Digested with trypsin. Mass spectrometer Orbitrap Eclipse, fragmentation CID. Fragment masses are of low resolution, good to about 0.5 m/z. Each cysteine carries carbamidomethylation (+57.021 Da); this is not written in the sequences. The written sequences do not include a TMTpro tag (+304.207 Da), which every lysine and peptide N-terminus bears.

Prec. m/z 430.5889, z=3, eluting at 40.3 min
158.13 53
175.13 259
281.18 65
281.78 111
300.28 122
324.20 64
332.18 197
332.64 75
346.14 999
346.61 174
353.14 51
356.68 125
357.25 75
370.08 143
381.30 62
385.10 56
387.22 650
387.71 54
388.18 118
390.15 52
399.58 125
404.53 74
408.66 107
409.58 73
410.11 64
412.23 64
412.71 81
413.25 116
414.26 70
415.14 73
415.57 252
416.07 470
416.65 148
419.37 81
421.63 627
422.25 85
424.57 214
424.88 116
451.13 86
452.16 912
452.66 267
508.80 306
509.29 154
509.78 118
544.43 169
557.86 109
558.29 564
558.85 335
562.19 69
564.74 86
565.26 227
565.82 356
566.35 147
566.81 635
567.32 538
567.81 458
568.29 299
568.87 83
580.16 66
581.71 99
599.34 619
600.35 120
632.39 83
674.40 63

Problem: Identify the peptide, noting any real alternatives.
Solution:
1. RTEPDLVR 95%

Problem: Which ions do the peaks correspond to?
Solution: b3++ at 346.14, b5++ at 452.16, y3 at 387.22, y5 at 599.34, b7++ at 558.29, b6++ at 508.80, y1 at 175.13, y7++ at 415.57, b2-H2O at 544.43, y5++ at 300.28, y5 isotope at 600.35, prec-H2O+++ at 424.88, b2++ at 281.78, b2 at 562.19, b3-NH3 at 674.40, y1-NH3 at 158.13

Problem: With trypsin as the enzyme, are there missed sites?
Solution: Yes: after R1 (1 in all).